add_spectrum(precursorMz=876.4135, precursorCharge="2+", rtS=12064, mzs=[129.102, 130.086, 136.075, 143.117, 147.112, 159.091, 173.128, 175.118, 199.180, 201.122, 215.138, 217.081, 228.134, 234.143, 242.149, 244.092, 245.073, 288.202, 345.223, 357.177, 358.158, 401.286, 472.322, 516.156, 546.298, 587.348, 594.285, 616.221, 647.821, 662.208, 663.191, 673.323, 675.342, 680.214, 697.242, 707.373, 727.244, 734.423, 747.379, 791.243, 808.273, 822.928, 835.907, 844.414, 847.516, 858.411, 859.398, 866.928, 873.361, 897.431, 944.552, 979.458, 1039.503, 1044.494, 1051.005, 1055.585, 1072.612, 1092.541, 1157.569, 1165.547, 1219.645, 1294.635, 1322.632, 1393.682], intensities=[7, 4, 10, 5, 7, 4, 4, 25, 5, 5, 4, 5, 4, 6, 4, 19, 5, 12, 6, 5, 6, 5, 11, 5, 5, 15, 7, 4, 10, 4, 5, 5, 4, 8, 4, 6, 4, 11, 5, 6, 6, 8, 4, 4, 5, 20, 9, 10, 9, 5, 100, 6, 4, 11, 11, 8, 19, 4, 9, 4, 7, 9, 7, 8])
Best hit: TDSDNM[Oxidation]QPLFDAILR
ID confidence: 0.99
Not ruled out: -
Chemical formula: C74H118N20O27S | Calculated monoisotopic mass: 1750.8196 Da | Mass error: -4.1 ppm | Intensity explained: 46% | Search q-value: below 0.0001
Explained peaks: 175.118 y1, 288.202 y2, 401.286 y3, 472.322 y4, 587.348 y5, 734.423 y6, 944.552 y8, 1072.612 y9, 1219.645 y10, 217.081 b2, 680.214 b6, 808.273 b7, 1055.585 y9-NH3, 516.156 b5-NH3, 616.221 b6-CH4SO, 662.208 b6-H2O, 663.191 b6-NH3, 791.243 b7-NH3, 844.414 p-CH4SO++

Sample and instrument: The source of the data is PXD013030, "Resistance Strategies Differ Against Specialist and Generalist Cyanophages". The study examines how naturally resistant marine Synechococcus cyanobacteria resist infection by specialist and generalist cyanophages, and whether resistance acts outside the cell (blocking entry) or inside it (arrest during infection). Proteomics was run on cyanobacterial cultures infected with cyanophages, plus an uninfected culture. Sample conditions: organism: Synechococcus; treatment: cyanophage infection. Proteolytic enzyme: trypsin. Acquisition details: instrument Q Exactive, fragmentation HCD.